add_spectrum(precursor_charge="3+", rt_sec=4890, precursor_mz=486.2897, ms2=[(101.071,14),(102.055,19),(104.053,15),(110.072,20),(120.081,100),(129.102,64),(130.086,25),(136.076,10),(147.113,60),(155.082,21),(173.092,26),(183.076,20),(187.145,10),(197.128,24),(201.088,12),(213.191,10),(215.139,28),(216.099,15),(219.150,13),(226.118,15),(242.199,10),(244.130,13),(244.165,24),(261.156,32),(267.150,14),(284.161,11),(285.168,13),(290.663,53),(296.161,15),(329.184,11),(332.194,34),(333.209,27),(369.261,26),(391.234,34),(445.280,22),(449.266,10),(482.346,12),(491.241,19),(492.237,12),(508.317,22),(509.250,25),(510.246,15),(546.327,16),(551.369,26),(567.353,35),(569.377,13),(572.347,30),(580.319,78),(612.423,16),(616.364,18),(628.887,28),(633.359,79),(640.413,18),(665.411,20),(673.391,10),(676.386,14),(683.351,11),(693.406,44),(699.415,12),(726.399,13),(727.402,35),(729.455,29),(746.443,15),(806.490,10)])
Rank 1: EALQRIISTLANK (prob. 99%)
Formula: C63H113N19O20
Monoisotopic mass: 1455.8409 Da
Precursor mass error: +4.3 ppm
Explained intensity: 52%
Backbone bonds with an ion: 10 of 12
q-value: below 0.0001
Protein: FSD1-like protein (Fsd1l, Q8BYN5)
Location: 6-18
Organism: Mus musculus
Observed mass: 1455.847 Da
Residues the ladder does not order: E1-A2, R5-I6
Interpreted peaks: 101.071 [Q immonium], 102.055 [a1], 129.102 [y1-H2O], 130.086 [y1-NH3], 147.113 [y1], 173.092 [a2], 183.076 [b2-H2O], 187.145 [internal-TL-CO], 197.128 [internal-TL-H2O], 201.088 [b2], 215.139 [internal-TL], 244.130 [y2-NH3], 261.156 [y2], 285.168 [internal-QR], 290.663 [b5-H2O^2+], 296.161 [b3-H2O], 332.194 [y3], 445.280 [y4], 508.317 [y9^2+], 546.327 [y5], 572.347 [y10^2+], 580.319 [b5-H2O], 628.887 [y11^2+], 633.359 [y6], 693.406 [b6-H2O], 746.443 [y7], 806.490 [b7-H2O]

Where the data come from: Species of origin: Mus musculus. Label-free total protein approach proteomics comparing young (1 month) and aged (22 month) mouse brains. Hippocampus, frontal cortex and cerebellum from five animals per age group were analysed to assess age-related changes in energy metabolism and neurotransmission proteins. Experimental condition: strain: C57BL/10J; extract: SDS lysate, MED FASP LysC and trypsin digest. The digesting enzyme was trypsin. The spectra come from Q Exactive HF, and fragmentation was by HCD.